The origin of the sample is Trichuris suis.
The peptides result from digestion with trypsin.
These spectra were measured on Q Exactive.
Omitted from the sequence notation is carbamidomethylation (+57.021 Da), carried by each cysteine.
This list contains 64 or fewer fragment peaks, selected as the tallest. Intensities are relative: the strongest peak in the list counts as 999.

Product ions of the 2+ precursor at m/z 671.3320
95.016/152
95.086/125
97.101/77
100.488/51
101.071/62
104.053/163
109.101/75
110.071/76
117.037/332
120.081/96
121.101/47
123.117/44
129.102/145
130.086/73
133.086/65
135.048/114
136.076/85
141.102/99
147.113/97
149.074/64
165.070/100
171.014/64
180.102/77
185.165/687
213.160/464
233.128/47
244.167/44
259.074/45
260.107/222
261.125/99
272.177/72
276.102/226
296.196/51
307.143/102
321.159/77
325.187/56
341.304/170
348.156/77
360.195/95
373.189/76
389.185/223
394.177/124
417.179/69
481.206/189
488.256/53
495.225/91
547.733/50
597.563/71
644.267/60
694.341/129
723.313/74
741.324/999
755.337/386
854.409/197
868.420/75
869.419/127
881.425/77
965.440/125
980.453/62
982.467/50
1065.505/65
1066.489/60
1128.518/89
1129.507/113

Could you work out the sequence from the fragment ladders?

Precursor m/z 671.3320 at 2+ works out to 1340.649 Da neutral mass.

y series, read from the C-terminus, beginning at water plus a proton (19.018):
y1 147.113: +128.095 = K
y2 307.143: +160.030 = C(+57.02)
y3 394.177: +87.034 = S
y4 481.206: +87.029 = S
y5 644.267: +163.061 = Y
y6 741.324: +97.057 = P
y7 854.409: +113.085 = L/I
y8 982.467: +128.058 = Q
y9 1129.507: +147.040 = M(+15.99)
Remaining mass between the last y ion and MH+: 212.15 = a gap (could be L/I + V, in either order)

The b ions, taken from the N-terminus, build up from a proton (1.007):
b2 213.160: +212.153 = a gap (could be L/I + V, in either order)
b3 360.195: +147.035 = M(+15.99)
b4 488.256: +128.061 = Q

Together the steps give [212.153 Da]M[+15.9949]QLPYSSCK, with each open stretch written as its mass. Read L as L or I.

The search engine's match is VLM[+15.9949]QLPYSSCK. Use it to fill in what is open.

212.153 = VL (calculated 212.152)
Total: 1340.647 Da calculated, 1340.649 Da from the precursor.

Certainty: confident
Marked peaks: 101.071 -> Q immonium; 104.053 -> M immonium; 129.102 -> y1-H2O; 130.086 -> y1-NH3; 136.076 -> Y immonium; 147.113 -> y1; 185.165 -> a2; 213.160 -> b2; 261.125 -> LM[+15.9949] internal; 276.102 -> M[+15.9949]Q internal; 296.196 -> b3-CH4SO; 307.143 -> y2; 348.156 -> PYS internal; 360.195 -> b3; 389.185 -> LM[+15.9949]Q internal; 394.177 -> y3; 481.206 -> y4; 488.256 -> b4; 644.267 -> y5; 723.313 -> y6-H2O; 741.324 -> y6; 854.409 -> y7; 965.440 -> y8-NH3; 982.467 -> y8; 1065.505 -> y9-CH4SO; 1129.507 -> y9